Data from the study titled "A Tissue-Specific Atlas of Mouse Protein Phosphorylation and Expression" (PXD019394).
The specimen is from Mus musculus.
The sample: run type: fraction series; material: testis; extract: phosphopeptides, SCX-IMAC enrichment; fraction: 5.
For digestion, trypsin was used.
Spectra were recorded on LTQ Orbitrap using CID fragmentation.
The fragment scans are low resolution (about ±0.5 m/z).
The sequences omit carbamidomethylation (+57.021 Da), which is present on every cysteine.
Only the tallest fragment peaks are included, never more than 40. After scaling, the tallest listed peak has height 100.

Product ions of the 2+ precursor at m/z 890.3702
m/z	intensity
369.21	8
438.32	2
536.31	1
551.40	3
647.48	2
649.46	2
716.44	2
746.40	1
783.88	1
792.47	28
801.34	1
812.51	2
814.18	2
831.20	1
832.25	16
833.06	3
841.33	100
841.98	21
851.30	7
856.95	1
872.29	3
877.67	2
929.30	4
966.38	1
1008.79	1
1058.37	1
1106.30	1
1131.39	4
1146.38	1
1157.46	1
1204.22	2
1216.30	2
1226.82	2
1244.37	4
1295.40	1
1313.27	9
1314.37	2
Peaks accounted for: 841.33 [parent-H3PO4++]; 1313.27 [b12-H3PO4]; 369.21 [y3]; 851.30 [y7]; 1244.37 [b11]; 929.30 [b8]; 1131.39 [b10]; 551.40 [y5-H3PO4]; 814.18 [b7]; 649.46 [y5]; 716.44 [b7-H3PO4]; 1204.22 [y10]; 438.32 [y4-H3PO4]; 1146.38 [b11-H3PO4]; 831.20 [b8-H3PO4]; 1106.30 [y10-H3PO4]
Leading candidate: GVYQKAS(ph)DSDLS(ph)PPR, confident, 99%
Modifications: phosphorylation on S7 and phosphorylation on S12; Molecular formula: C69H112N20O31P2; Precursor error: -1.1 ppm; Share of listed intensity explained: 62%; Cleavages seen: 6 of 14; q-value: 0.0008; Protein: BUD13 homolog (Bud13, Q8R149); Protein positions: 365-379; Precursor neutral mass: 1778.726 Da; Stretches of unproven order: G1-K5, A6-S7, S9-D10, P13-R15